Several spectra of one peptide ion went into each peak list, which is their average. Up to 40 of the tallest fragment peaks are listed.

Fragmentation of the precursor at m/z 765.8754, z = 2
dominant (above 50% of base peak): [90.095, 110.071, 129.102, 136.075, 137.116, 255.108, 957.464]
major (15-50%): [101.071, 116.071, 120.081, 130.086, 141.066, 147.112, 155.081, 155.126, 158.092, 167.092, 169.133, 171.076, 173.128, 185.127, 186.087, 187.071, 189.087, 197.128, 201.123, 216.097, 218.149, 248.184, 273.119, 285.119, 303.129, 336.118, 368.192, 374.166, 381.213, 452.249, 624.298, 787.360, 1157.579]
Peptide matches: {"STNASLGLYGDAYAK": "near certain, 99%"}
Modified residues: none; Calculated monoisotopic mass: 1529.7362 Da; Explained intensity: 52%; From protein: Protein TraG (traG, P33790); Species: Escherichia coli; Order not fixed by the main ion series: S1-T2, S5-L6, G7-L8, G10-D11
Assigned peaks:
m/z 129.102: y1-H2O
m/z 130.086: y1-NH3
m/z 136.075: immonium Y
m/z 147.112: y1
m/z 171.076: b2-H2O
m/z 189.087: b2
m/z 201.123: y2-NH3
m/z 218.149: y2
m/z 255.108: internal NAS-H2O
m/z 273.119: internal NAS
m/z 285.119: b3-H2O
m/z 303.129: b3
m/z 336.118: internal YGD
m/z 374.166: b4
m/z 381.213: y3
m/z 452.249: y4
m/z 624.298: y6
m/z 787.360: y7
m/z 957.464: y9
m/z 1157.579: y11

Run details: This sample is of Escherichia coli origin. Ions fragmented via HCD.